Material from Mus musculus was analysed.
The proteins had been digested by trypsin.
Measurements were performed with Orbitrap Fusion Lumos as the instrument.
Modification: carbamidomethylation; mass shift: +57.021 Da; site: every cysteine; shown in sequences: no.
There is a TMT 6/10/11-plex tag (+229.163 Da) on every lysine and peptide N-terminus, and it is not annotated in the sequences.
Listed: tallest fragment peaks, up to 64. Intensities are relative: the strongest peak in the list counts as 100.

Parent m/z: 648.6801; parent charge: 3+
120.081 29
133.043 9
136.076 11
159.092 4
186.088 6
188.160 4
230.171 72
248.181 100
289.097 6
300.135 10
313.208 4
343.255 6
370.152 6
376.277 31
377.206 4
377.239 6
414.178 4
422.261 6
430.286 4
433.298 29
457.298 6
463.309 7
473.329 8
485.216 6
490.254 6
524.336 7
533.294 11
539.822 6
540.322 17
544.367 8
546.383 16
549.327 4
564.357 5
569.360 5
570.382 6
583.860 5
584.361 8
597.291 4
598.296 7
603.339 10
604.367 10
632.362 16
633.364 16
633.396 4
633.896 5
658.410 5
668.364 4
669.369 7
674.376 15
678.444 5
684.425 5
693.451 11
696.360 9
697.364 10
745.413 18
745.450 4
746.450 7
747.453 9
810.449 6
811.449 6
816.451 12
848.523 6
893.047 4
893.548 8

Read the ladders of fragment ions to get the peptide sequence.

The precursor, m/z 648.6801 with charge state 3+, has neutral mass 1943.018 Da.

y series from the C-terminal end, starting value H2O + H+ (19.018):
y1 376.277: +357.259 = K(+229.16)
y2 433.298: +57.021 = G
y3 546.383: +113.085 = L/I
y4 693.451: +147.068 = F
From: last y ion; to: whole peptide (MH+); difference: 1250.57 = an unread stretch

Starting from a proton (1.007), the b series reads from the N-terminus:
b2 490.254: +489.247 = a gap that may be E + M, after taking off the terminal +229.16 (this step gives no order)
b3 603.339: +113.085 = L/I
b4 674.376: +71.037 = A
b5 745.413: +71.037 = A
b6 816.451: +71.038 = A

The complement of y 693.451 lies 435.13 from b 816.451: an unread stretch

Result: [489.247 Da]LAAA[435.13 Da]FLGK, incomplete where a mass is shown. Any L could be I.

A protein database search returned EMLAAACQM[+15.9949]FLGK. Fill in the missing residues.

[+229.1629]-EM weighs 489.246, for the gap of 489.247.
C[+57.0215]QM[+15.9949] weighs 435.125, for the gap of 435.13.
Total: 1943.008 Da calculated, 1943.018 Da from the precursor.

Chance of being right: 99%
Annotated peaks: 230.171 -> intact tag; 376.277 -> y1; 433.298 -> y2; 120.081 -> immonium F; 745.413 -> b5; 546.383 -> y3; 674.376 -> b4; 816.451 -> b6; 693.451 -> y4; 603.339 -> b3; 133.043 -> immonium C(cam); 490.254 -> b2